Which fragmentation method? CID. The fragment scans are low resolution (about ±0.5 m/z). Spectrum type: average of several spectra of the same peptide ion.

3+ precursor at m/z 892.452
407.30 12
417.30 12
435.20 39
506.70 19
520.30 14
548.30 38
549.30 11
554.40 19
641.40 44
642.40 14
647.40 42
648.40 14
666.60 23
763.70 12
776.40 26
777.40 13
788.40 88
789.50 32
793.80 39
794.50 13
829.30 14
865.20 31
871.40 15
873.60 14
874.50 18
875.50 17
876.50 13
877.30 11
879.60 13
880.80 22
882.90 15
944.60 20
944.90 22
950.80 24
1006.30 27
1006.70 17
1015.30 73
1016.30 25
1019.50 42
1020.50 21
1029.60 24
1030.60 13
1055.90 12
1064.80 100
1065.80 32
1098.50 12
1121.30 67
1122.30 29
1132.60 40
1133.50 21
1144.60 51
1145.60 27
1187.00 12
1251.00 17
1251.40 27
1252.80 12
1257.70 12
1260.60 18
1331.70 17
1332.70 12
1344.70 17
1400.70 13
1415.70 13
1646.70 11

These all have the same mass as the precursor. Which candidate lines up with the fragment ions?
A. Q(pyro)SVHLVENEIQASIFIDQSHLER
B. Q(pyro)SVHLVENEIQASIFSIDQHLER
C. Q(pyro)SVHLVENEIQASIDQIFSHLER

C

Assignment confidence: 99%
Annotated peaks: 417.30: y3; 554.40: y4; 641.40: y5; 788.40: y6; 1029.60: y8; 1144.60: y9; 1257.70: y10; 1344.70: y11; 1415.70: y12; 829.30: y14(2+); 950.80: y16(2+); 1015.30: y17(2+); 1064.80: y18(2+); 1121.30: y19(2+); 793.80: y20(3+); 435.20: b4; 548.30: b5; 647.40: b6; 776.40: b7; 1019.50: b9; 1132.60: b10; 1260.60: b11; 1331.70: b12; 666.60: b12(2+); 1646.70: b15; 944.90: b17(2+); 1187.00: b21(2+); 1251.40: b22(2+); 1400.70: b13-H2O; 520.30: a5; 549.30: b5+i; 642.40: y5+i; 648.40: b6+i; 777.40: b7+i; 789.50: y6+i; 1020.50: b9+i; 1030.60: y8+i; 1133.50: b10+i; 1145.60: y9+i; 1332.70: b12+i